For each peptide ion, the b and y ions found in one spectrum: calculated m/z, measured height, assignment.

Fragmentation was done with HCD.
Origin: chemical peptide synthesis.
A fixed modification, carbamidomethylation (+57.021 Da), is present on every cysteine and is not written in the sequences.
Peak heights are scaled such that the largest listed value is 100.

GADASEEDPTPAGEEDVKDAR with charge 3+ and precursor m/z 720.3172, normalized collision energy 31
#1 129.066  12 (b2)
#2 175.119  12 (y1)
#3 181.095  4 (y3(2+))
#4 244.093  54 (b3)
#5 246.156  40 (y2)
#6 315.130  19 (b4)
#7 361.183  5 (y3)
#8 402.162  5 (b5)
#9 489.278  3 (y4)
#10 509.744  4 (y9(2+))
#11 531.205  4 (b6)
#12 545.262  4 (y10(2+))
#13 588.346  6 (y5)
#14 593.789  100 (y11(2+))
#15 644.312  15 (y12(2+))
#16 692.839  64 (y13(2+))
#17 750.352  18 (y14(2+))
#18 814.874  12 (y15(2+))
#19 832.416  6 (y7)
#20 879.395  11 (y16(2+))
#21 922.911  15 (y17(2+))
#22 958.429  5 (y18(2+))
#23 1018.480  17 (y9)
#24 1089.517  11 (y10)
#25 1186.570  44 (y11)
#26 1287.618  5 (y12)
#27 1384.670  5 (y13)

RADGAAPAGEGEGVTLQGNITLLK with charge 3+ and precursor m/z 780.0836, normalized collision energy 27
#1 147.113  26 (y1)
#2 187.144  13 (y3(2+))
#3 260.197  20 (y2)
#4 343.172  9 (b3)
#5 355.683  4 (b8(2+))
#6 373.281  12 (y3)
#7 384.193  5 (b9(2+))
#8 443.771  4 (y8(2+))
#9 448.715  8 (b10(2+))
#10 471.231  17 (b5)
#11 474.329  21 (y4)
#12 477.225  15 (b11(2+))
#13 500.314  8 (y9(2+))
#14 541.747  14 (b12(2+))
#15 542.268  100 (b6)
#16 570.257  39 (b13(2+))
#17 587.413  6 (y5)
#18 619.792  18 (b14(2+))
#19 628.882  3 (y12(2+))
#20 670.315  31 (b15(2+))
#21 701.456  11 (y6)
#22 710.358  36 (b8)
#23 726.857  5 (b16(2+))
#24 758.477  73 (y7)
#25 767.379  19 (b9)
#26 790.887  4 (b17(2+))
#27 876.419  3 (b19(2+))
#28 886.536  79 (y8)
#29 896.422  43 (b10)
#30 898.991  5 (y18(2+))
#31 932.961  11 (b20(2+))
#32 953.444  18 (b11)
#33 983.485  4 (b21(2+))
#34 999.620  36 (y9)
#35 1082.486  29 (b12)
#36 1100.667  92 (y10)
#37 1139.508  56 (b13)
#38 1199.736  6 (y11)
#39 1238.576  29 (b14)
#40 1256.757  15 (y12)
#41 1339.624  6 (b15)
#42 1452.708  7 (b16)

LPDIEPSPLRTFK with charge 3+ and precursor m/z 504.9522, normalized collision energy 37
#1 147.113  31 (y1)
#2 211.144  18 (b2)
#3 294.181  7 (y2)
#4 326.171  47 (b3)
#5 381.237  28 (y6(2+))
#6 395.229  6 (y3)
#7 424.753  6 (y7(2+))
#8 439.255  3 (b4)
#9 473.279  42 (y8(2+))
#10 537.801  3 (y9(2+))
#11 551.330  12 (y4)
#12 568.298  10 (b5)
#13 594.343  4 (y10(2+))
#14 610.338  2 (b11(2+))
#15 651.856  6 (y11(2+))
#16 664.414  9 (y5)
#17 700.383  2 (y12(2+))
#18 761.467  74 (y6)
#19 848.499  25 (y7)
#20 945.552  100 (y8)
#21 1074.594  13 (y9)
#22 1187.678  5 (y10)
#23 1302.705  2 (y11)

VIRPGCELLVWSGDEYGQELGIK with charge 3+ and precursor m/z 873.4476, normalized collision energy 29
#1 147.113  35 (y1)
#2 213.160  10 (b2)
#3 317.218  26 (y3)
#4 369.261  20 (b3)
#5 406.708  14 (b7(2+))
#6 430.302  21 (y4)
#7 463.250  35 (b8(2+))
#8 519.792  44 (b9(2+))
#9 559.345  13 (y5)
#10 569.326  18 (b10(2+))
#11 648.309  13 (y12(2+))
#12 662.366  20 (b11(2+))
#13 705.882  11 (b12(2+))
#14 741.349  22 (y13(2+))
#15 744.425  64 (y7)
#16 812.408  19 (b7)
#17 907.488  40 (y8)
#18 925.492  50 (b8)
#19 1036.531  31 (y9)
#20 1038.576  59 (b9)
#21 1125.541  11 (y20(2+))
#22 1137.645  100 (b10)
#23 1151.558  44 (y10)
#24 1151.562  44 (b20(2+))
#25 1208.579  69 (y11)
#26 1295.611  56 (y12)
#27 1481.691  35 (y13)

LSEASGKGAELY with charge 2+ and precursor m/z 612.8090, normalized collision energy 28
#1 182.081  82 (y1)
#2 201.123  35 (b2)
#3 295.165  33 (y2)
#4 330.166  12 (b3)
#5 401.203  14 (b4)
#6 401.209  14 (b9(2+))
#7 424.208  1 (y3)
#8 465.730  14 (b10(2+))
#9 488.235  3 (b5)
#10 512.751  1 (y10(2+))
#11 522.272  5 (b11(2+))
#12 545.257  1 (b6)
#13 552.266  1 (y5)
#14 673.352  6 (b7)
#15 680.361  4 (y6)
#16 737.383  31 (y7)
#17 801.410  11 (b9)
#18 824.415  61 (y8)
#19 895.452  48 (y9)
#20 930.453  100 (b10)
#21 1024.495  42 (y10)
#22 1043.537  40 (b11)
#23 1111.527  36 (y11)